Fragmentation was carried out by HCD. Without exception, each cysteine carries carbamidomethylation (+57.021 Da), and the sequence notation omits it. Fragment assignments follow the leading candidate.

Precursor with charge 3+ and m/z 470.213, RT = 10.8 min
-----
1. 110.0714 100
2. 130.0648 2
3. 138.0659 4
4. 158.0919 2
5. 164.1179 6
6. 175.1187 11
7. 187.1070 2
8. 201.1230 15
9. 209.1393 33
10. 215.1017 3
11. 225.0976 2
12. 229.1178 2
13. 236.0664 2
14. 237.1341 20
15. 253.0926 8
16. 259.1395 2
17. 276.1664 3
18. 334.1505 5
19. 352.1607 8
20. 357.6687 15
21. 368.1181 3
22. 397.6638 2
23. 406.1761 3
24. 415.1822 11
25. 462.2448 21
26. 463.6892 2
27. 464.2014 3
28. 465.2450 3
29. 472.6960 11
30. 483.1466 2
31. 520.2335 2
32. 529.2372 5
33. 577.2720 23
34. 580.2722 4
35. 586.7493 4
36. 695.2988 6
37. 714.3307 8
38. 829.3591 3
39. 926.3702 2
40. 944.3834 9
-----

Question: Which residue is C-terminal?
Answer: Residue: arginine (R).

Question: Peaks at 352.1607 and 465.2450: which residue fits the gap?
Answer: The peaks are 113.0843 apart, matching leucine or isoleucine (L/I) with residue mass 113.0841.

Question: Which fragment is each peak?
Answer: 175.12 [y1 +R] | 276.17 [y2 +T] | 462.24 [y3 +W] | 577.27 [y4 +D] | 714.33 [y5 +H] | 357.67 [y5^2] | 829.36 [y6 +D] | 415.18 [y6^2] | 944.38 [y7 +N(deam)] | 472.70 [y7^2] | 529.24 [y8^2 +I] | 586.75 [y9^2 +D] | 237.13 [b2 +HV] | 352.16 [b3 +D] | 465.25 [b4 +I] | 580.27 [b5 +N(deam)] | 695.30 [b6 +D] | 158.09 [y1-NH3] | 259.14 [y2-NH3] | 406.18 [y6-H2O^2] | 926.37 [y7-H2O] | 463.69 [y7-H2O^2] | 520.23 [y8-H2O^2] | 334.15 [b3-H2O] | 209.14 [a2] | 187.11 [internal-VD-CO] | 201.12 [internal-DI-CO] | 215.10 [internal-VD] | 225.10 [internal-DH-CO] | 229.12 [internal-DI] | 253.09 [internal-DH] | 368.12 [internal-N(deam)DH] | 483.15 [internal-N(deam)DHD] | 110.07 [Imm-H]

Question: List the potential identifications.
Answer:
  HVDIN(deam)DHDWTR [99%]

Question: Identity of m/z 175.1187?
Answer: m/z 175.1187 is assigned as y1, that is, the last residue (R), charge 1+.

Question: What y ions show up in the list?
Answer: y1, y2, y3, y4, y5, y6, y7, y8 and y9.